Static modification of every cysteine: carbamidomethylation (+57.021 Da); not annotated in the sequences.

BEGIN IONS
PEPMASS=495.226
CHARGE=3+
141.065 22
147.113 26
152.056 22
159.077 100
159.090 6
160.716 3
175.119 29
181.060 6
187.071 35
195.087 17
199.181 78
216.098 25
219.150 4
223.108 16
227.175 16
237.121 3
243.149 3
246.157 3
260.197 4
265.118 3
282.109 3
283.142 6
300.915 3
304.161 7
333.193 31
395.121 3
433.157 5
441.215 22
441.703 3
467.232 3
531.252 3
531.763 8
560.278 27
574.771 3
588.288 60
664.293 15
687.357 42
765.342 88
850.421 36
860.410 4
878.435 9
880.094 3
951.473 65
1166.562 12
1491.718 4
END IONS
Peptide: DAMSQTYVFHER
Confidence: 0.99
Modifications: none; Formula: C64H94N18O21S; Calculated mass: 1482.6562 Da; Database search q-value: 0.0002; Precursor neutral mass: 1482.656 Da
Assignments: a2 (159.08) | y1 (175.12) | b2 (187.07) | int. SQ (216.10) | int. TY-CO (237.12) | int. TY (265.12) | y2 (304.16) | y7-H2O(2+) (467.23) | y4 (588.29) | y5 (687.36) | y6 (850.42) | y7 (951.47) | y9 (1166.56)

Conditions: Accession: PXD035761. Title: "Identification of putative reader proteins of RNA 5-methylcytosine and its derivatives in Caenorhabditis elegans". Source organism: Caenorhabditis elegans. RNA pulldown study to find proteins that read 5-methylcytosine (m5C) and its oxidised derivatives (hm5C, hm5Cm, f5C) in C. elegans. Biotinylated RNA baits carrying modified cytosines in single-strand, double-strand and loop contexts were incubated with whole-worm lysates from gravid adults, with beads-only and unmodified-C baits as controls, in biological triplicate. The sample: material: whole worm lysate, RNA bait pulldown; time: gravid adult; medium: NGM plates with E. coli HB101. Proteolysis: trypsin. Acquisition was done on Q Exactive. Fragments with a clear isotope pattern were recalculated as singly charged ions.